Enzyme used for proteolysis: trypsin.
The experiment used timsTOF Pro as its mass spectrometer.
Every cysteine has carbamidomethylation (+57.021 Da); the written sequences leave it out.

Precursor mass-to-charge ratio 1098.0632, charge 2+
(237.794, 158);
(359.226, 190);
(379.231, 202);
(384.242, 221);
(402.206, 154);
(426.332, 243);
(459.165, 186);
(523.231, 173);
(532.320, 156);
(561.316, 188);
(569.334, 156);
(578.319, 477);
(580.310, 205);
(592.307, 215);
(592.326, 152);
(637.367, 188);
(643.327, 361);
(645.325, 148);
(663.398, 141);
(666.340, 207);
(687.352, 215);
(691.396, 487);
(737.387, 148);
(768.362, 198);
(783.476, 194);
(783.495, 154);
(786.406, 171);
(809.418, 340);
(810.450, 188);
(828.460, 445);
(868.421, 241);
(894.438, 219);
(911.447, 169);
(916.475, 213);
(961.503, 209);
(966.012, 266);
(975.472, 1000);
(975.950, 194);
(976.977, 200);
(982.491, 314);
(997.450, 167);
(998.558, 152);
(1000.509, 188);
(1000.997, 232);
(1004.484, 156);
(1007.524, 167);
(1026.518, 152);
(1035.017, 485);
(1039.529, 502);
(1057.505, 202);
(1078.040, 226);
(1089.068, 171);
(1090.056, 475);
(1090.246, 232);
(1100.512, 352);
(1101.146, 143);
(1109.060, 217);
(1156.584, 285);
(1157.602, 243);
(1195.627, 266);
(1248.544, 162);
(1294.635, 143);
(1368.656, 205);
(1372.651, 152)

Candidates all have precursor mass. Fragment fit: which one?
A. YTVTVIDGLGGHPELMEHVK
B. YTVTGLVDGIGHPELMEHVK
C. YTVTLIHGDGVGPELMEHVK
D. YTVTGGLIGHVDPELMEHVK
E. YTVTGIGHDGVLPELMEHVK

Which one? C, YTVTLIHGDGVGPELMEHVK.

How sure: near certain
Fragment ions:
| m/z | ion |
|---|---|
| 578.32 | b5 |
| 643.33 | y5 |
| 691.40 | b6 |
| 809.42 | y15(2+) |
| 810.45 | b7-18 |
| 828.46 | b7 |
| 868.42 | y7-17 |
| 916.48 | y17(2+) |
| 966.01 | y18(2+) |
| 975.47 | b18(2+) |
| 982.49 | y8 |
| 1000.51 | b9 |
| 1007.52 | y19-18(2+) |
| 1039.53 | y9 |
| 1089.07 | prec-18(2+) |
| 1156.58 | b11 |
| 1195.63 | y11 |